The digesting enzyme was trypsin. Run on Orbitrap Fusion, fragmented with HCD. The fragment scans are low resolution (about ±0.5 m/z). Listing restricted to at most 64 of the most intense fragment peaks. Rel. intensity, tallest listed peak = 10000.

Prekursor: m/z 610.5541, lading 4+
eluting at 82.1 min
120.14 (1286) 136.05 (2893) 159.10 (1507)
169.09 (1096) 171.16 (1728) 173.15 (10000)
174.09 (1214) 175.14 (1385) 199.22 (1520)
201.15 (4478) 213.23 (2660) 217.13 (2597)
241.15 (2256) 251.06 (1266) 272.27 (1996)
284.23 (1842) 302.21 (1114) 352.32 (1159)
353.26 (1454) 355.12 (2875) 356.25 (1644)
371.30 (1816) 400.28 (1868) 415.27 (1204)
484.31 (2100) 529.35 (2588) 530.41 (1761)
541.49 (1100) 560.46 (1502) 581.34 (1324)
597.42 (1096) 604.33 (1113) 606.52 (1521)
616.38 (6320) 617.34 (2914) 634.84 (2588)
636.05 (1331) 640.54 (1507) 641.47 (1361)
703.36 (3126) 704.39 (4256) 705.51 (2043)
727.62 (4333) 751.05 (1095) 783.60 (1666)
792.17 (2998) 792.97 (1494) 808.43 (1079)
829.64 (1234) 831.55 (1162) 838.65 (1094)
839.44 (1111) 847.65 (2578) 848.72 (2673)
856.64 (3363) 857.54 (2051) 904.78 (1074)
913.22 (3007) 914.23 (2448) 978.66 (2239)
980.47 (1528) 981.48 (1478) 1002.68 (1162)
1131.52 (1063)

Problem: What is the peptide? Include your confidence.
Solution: SIIGLMIESNIHEGNQSSEQPR 0.99

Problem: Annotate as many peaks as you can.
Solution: 175.14: y1, 272.27: y2, 400.28: y3, 529.35: y4, 616.38: y5, 703.36: y6, 352.32: y6²⁺, 831.55: y7, 1131.52: y10, 634.84: y11²⁺, 792.17: y14²⁺, 856.64: y15²⁺, 913.22: y16²⁺, 978.66: y17²⁺, 201.15: b2, 371.30: b4, 484.31: b5, 353.26: b4-H2O, 597.42: b6-H2O, 173.15: a2, 617.34: y5 13C